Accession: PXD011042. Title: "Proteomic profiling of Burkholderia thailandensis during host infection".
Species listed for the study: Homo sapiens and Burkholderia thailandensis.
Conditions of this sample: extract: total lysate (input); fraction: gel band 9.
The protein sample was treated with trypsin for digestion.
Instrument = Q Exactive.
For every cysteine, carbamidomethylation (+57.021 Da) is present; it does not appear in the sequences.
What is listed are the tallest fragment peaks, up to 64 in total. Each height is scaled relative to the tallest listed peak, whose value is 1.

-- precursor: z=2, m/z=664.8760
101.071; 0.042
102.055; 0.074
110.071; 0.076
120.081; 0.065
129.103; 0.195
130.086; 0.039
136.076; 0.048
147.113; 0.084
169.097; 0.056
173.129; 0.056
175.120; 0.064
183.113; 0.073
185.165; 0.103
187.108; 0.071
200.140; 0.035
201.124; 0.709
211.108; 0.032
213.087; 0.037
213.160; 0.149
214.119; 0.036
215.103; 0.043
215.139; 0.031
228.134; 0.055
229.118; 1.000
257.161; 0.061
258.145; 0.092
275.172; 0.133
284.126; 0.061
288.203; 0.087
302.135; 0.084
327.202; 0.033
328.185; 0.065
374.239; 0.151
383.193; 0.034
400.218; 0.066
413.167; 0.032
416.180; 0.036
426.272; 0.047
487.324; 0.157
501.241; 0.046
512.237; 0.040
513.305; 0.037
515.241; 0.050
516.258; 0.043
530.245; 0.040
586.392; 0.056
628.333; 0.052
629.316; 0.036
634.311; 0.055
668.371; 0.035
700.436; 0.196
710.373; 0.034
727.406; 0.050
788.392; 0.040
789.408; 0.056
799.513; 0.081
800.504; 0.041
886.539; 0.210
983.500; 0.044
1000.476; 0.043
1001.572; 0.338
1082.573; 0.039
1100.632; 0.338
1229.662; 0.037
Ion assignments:
101.07: immonium Q
102.06: immonium E
129.10: y1-H2O
130.09: y1-NH3
147.11: y1
169.10: internal SV-H2O
185.17: internal VL-CO
187.11: internal SV
200.14: internal VQ-CO
201.12: a2
211.11: b2-H2O
213.16: internal VL
214.12: internal VN
215.10: internal VD
228.13: internal VQ
229.12: b2
257.16: y2-H2O
258.15: y2-NH3
275.17: y2
284.13: internal VDS-H2O
302.14: internal VDS
327.20: internal NVL
328.19: b3
374.24: y3
400.22: internal SVNV
416.18: internal DSVN
426.27: internal VNVL
487.32: y4
512.24: b5-H2O
530.25: b5
586.39: y5
629.32: b6
700.44: y6
799.51: y7
886.54: y8
1001.57: y9
1100.63: y10
1229.66: y11
Putative peptide: VEVDSVNVLVQK
How sure: very strong, 99%
Modifications: none; Chemical formula: C58H101N15O20; Error: +2.0 ppm; Explained intensity: 80%; Taxon: Burkholderia thailandensis; Precursor neutral mass: 1327.737 Da